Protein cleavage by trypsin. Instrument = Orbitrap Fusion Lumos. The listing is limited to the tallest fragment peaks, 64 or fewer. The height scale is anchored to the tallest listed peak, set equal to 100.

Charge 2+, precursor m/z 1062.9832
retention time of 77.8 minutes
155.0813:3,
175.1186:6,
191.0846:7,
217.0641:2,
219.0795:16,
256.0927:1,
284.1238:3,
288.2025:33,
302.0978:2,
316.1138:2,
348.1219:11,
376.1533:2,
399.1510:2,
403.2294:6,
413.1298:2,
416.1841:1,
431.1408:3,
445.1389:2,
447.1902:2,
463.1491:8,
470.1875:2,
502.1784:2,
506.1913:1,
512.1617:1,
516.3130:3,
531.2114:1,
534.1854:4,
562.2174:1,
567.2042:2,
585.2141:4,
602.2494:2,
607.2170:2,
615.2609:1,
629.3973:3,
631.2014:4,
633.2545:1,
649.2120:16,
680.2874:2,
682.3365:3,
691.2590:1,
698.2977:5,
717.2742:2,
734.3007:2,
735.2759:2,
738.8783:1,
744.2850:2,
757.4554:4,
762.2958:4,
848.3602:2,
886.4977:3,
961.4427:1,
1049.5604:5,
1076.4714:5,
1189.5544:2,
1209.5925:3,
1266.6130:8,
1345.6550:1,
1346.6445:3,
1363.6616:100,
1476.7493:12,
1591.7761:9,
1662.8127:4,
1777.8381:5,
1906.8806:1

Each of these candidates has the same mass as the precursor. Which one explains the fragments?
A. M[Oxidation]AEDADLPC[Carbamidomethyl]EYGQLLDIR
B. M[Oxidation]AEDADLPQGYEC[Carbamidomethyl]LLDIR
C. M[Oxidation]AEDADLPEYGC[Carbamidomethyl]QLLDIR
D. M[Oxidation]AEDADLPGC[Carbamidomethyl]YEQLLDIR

The peptide is M[Oxidation]AEDADLPGC[Carbamidomethyl]YEQLLDIR (D). b and y ions that find a matching peak: 21 for A, 20 for B, 21 for C and 24 for D.

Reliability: almost certain
Peak labels:
b2-CH4SO 155.0813
y1 175.1186
a2 191.0846
b2 219.0795
b3-CH4SO 284.1238
y2 288.2025
internal-DAD 302.0978
internal-AED 316.1138
b3 348.1219
b4-CH4SO 399.1510
y3 403.2294
internal-EDAD 431.1408
b4-H2O 445.1389
b4 463.1491
b5-CH4SO 470.1875
a5 506.1913
y4 516.3130
b5 534.1854
b6-CH4SO 585.2141
internal-PGC[Carbamidomethyl]YE 607.2170
y5 629.3973
b6-H2O 631.2014
b6 649.2120
y11++ 682.3365
b7-CH4SO 698.2977
a7 734.3007
internal-PGC[Carbamidomethyl]YEQ 735.2759
y12++ 738.8783
b7-H2O 744.2850
y6 757.4554
b7 762.2958
y7 886.4977
y8 1049.5604
y9 1209.5925
y10 1266.6130
y11-H2O 1345.6550
y11-NH3 1346.6445
y11 1363.6616
y12 1476.7493
y13 1591.7761
y14 1662.8127
y15 1777.8381
y16 1906.8806